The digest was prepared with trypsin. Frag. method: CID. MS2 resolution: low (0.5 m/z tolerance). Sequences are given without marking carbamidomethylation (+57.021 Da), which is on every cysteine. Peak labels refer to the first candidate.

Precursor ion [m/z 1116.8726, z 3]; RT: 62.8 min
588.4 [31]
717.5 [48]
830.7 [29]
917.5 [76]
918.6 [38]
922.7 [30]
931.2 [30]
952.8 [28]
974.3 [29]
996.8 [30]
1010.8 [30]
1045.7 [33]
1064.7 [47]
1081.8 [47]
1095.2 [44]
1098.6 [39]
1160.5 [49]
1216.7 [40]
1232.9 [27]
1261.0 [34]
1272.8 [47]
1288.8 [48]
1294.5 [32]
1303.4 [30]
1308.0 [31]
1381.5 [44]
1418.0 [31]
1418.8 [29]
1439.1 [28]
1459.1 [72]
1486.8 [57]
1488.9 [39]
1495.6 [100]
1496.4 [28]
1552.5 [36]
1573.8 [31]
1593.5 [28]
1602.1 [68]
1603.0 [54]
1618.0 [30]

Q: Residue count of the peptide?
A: 30 residues in total.

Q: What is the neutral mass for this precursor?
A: 3347.596 Da, found by subtracting 1.00728 from the m/z and multiplying the difference by 3.

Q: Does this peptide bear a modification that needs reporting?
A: None.

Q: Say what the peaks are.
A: y5+ at 588.4; y6+ at 717.5; y7+ at 830.7; y8+ at 917.5; y8+ isotope at 918.6; b17++ at 931.2; y18++ at 1010.8; y9+ at 1045.7; b20++ at 1095.2; y10+ at 1160.5; b22++ at 1216.7; b11+ at 1272.8; y11+ at 1288.8; y23++ at 1294.5; b25++ at 1381.5; y12+ at 1418.0; b26++ at 1439.1; y26++ at 1459.1; y13+ at 1488.9; b27++ at 1495.6; b28++ at 1552.5; b14+ at 1573.8; b29++ at 1602.1

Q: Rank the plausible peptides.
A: DLGFNTLLERLGEDSAEAEQDQSLEDINVK
Confidence: 99%

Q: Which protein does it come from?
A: DNA polymerase I (polA, O34996), residues 277 to 306.

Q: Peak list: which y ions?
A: y5, y6, y7, y8, y9, y10, y11, y12, y13, y18, y23 and y26.

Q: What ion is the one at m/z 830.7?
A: Peak m/z 830.7 -> y7+: the last 7 residues (LEDINVK), charge 1+.